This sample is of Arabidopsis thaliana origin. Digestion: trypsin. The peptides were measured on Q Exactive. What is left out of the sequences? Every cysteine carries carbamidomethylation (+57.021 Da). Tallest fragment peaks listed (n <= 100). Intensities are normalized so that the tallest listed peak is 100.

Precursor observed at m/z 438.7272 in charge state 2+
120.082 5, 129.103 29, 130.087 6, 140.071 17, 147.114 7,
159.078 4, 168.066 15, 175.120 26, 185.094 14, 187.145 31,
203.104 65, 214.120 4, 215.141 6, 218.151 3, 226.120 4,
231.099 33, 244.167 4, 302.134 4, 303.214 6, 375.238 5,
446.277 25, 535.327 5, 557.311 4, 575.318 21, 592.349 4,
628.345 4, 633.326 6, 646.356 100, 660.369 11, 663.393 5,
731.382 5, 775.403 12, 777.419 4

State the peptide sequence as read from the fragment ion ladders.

The 2+ precursor at m/z 438.7272 corresponds to a neutral mass of 875.440 Da.

y ladder (C-terminus first), start = water + proton (19.018):
y1 175.120: +156.102 = R
y3 375.238: +200.118 = possibly L/I + S, or T + V (order not shown)
y4 446.277: +71.039 = A
y5 575.318: +129.041 = E
y6 646.356: +71.038 = A
y7 775.403: +129.047 = E
Final y -> MH+: 101.04 = T

b series | from N-terminus | start H+ (1.007):
b2 231.099: +230.092 = possibly E + T, or M + V (order not shown)
b3 302.134: +71.035 = A

So far the sequence reads TEAEA[200.118]R, with masses in place of the unread parts.

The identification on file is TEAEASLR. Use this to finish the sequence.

The gap of 200.118 is SL, calculated 200.116.
Peptide mass: 875.435 Da (calculated).

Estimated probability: 99%
Assignments: 159.078: int AS, 175.120: y1, 203.104: a2, 231.099: b2, 302.134: b3, 375.238: y3, 446.277: y4, 557.311: y5-H2O, 575.318: y5, 628.345: y6-H2O, 646.356: y6, 775.403: y7